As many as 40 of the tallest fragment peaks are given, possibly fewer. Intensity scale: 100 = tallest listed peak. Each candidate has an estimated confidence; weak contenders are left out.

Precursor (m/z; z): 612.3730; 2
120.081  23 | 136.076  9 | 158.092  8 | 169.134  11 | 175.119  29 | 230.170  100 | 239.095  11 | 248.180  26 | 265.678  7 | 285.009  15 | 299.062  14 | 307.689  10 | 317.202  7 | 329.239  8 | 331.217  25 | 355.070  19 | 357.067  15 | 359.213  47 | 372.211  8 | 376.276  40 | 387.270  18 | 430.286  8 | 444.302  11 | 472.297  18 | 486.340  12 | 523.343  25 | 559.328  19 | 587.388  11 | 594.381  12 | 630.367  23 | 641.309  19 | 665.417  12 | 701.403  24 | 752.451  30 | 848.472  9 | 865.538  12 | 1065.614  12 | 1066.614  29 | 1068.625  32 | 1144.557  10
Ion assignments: immonium F = 120.081, whole tag = 230.170, a1 = 331.217, b1 = 359.213, y1 = 376.276, a2 = 444.302, b2 = 472.297, y2 = 523.343, b3 = 559.328, y3 = 594.381, b4 = 630.367, y4 = 665.417, b5 = 701.403, y5 = 752.451, b6 = 848.472, y6 = 865.538
ID: [TMT6plex]-EISAAFK[TMT6plex] - 0.99
Modified residues: a TMT 6/10/11-plex tag on the N-terminus and a TMT 6/10/11-plex tag on K7; Formula: C51[13C]8H96N10[15N]2O15; Calculated mass: 1222.7327 Da; Mass error: -1.0 ppm; Intensity explained: 55%; Bond coverage: 6 of 6; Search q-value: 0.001; Protein: Annexin A5 (ANXA5, P08758); Species: Homo sapiens; Neutral mass: 1222.731 Da; Peptide ends: one end was not made by the enzyme

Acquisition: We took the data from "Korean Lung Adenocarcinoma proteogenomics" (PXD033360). Species sampled: Homo sapiens. The protease here was trypsin. Instrument: Q Exactive, HCD.